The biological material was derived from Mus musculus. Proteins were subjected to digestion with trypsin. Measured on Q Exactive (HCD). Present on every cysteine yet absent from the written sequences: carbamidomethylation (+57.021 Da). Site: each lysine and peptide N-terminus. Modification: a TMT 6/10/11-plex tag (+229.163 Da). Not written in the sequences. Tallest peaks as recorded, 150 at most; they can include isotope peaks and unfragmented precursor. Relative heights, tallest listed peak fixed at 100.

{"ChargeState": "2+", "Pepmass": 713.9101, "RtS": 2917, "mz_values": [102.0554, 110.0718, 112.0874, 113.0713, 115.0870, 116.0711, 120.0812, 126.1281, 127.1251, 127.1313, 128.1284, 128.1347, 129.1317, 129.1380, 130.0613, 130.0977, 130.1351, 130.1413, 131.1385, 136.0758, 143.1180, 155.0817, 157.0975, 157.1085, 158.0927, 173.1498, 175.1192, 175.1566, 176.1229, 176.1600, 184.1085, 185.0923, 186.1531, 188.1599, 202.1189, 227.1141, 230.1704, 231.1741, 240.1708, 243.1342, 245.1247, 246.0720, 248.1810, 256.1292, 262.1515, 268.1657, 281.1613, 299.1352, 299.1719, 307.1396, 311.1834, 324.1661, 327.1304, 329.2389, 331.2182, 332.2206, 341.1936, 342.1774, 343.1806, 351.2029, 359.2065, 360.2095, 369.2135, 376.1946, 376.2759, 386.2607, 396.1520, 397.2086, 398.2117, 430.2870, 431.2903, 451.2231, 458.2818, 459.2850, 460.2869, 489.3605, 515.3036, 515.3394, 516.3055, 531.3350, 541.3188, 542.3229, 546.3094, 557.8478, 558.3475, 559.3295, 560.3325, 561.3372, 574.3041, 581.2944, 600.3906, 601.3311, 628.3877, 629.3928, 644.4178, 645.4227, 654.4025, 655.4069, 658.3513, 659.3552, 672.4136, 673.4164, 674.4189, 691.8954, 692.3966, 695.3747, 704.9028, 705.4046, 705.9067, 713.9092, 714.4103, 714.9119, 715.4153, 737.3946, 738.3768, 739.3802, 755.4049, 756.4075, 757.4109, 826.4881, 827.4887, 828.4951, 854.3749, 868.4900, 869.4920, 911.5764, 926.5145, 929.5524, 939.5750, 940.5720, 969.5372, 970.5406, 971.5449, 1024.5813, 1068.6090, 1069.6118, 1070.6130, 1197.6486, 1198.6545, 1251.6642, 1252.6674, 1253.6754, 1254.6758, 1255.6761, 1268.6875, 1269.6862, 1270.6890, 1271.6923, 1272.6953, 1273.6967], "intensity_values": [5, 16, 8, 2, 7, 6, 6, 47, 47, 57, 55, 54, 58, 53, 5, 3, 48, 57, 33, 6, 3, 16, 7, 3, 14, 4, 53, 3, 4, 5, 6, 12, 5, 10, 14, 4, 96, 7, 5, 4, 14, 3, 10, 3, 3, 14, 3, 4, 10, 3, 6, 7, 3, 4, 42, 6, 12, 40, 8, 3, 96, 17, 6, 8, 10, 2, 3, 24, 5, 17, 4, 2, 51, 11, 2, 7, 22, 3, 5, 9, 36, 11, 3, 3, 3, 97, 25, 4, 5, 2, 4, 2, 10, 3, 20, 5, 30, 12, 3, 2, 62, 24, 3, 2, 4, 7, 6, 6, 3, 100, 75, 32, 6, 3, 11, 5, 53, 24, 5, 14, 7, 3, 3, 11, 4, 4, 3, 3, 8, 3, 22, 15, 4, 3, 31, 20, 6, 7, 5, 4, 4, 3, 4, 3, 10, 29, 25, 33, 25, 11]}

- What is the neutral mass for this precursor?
  1425.806 Da, obtained as 2 × (m/z − 1.00728).

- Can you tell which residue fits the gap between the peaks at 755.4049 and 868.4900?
  For a gap of 113.0851, the match is leucine or isoleucine (L/I), with residue mass 113.0841.

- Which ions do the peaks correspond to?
  175.1192 -> y1 | 262.1515 -> y2 | 601.3311 -> y5 | 658.3513 -> y6 | 755.4049 -> y7 | 868.4900 -> y8 | 969.5372 -> y9 | 458.2818 -> b2 | 559.3295 -> b3 | 672.4136 -> b4 | 826.4881 -> b6 | 939.5750 -> b7 | 1068.6090 -> b8 | 157.1085 -> y1-H2O | 158.0927 -> y1-NH3 | 245.1247 -> y2-NH3 | 341.1936 -> y3-H2O | 342.1774 -> y3-NH3 | 737.3946 -> y7-H2O | 738.3768 -> y7-NH3 | 541.3188 -> b3-H2O | 654.4025 -> b4-H2O | 331.2182 -> a1 | 430.2870 -> a2 | 531.3350 -> a3 | 644.4178 -> a4 | 911.5764 -> a7 | 704.9028 -> precursor-H2O++ | 713.9092 -> precursor++ | 155.0817 -> PG internal | 157.0975 -> PS-CO internal | 185.0923 -> PS internal | 243.1342 -> LE internal | 268.1657 -> IPG internal | 369.2135 -> TIPG internal | 397.2086 -> PGLE internal | 581.2944 -> PGLEPS internal | 102.0554 -> imm. E | 112.0874 -> imm. R-NH3 | 230.1704 -> intact tag | 126.1281 -> tag reporter | 127.1251 -> tag reporter | 127.1313 -> tag reporter | 128.1284 -> tag reporter | 128.1347 -> tag reporter | 129.1317 -> tag reporter | 129.1380 -> tag reporter | 130.1351 -> tag reporter | 130.1413 -> tag reporter | 131.1385 -> tag reporter | 176.1229 -> y1 M+1 | 231.1741 -> intact tag M+1 | 332.2206 -> a1 M+1 | 343.1806 -> y3-NH3 M+1 | 398.2117 -> PGLE internal M+1 | 431.2903 -> a2 M+1 | 459.2850 -> b2 M+1 | 460.2869 -> b2 M+2 | 542.3229 -> b3-H2O M+1 | 560.3325 -> b3 M+1 | 561.3372 -> b3 M+2 | 645.4227 -> a4 M+1 | 655.4069 -> b4-H2O M+1 | 659.3552 -> y6 M+1 | 673.4164 -> b4 M+1 | 674.4189 -> b4 M+2 | 705.4046 -> precursor-H2O++ M+1 | 705.9067 -> precursor-H2O++ M+2 | 714.4103 -> precursor++ M+1 | 714.9119 -> precursor++ M+2 | 715.4153 -> precursor++ M+3 | 739.3802 -> y7-NH3 M+1 | 756.4075 -> y7 M+1 | 757.4109 -> y7 M+2 | 827.4887 -> b6 M+1 | 828.4951 -> b6 M+2 | 869.4920 -> y8 M+1 | 940.5720 -> b7 M+1 | 970.5406 -> y9 M+1 | 971.5449 -> y9 M+2 | 1069.6118 -> b8 M+1 | 1070.6130 -> b8 M+2

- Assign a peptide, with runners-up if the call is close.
  EVTIPGLEPSR, near certain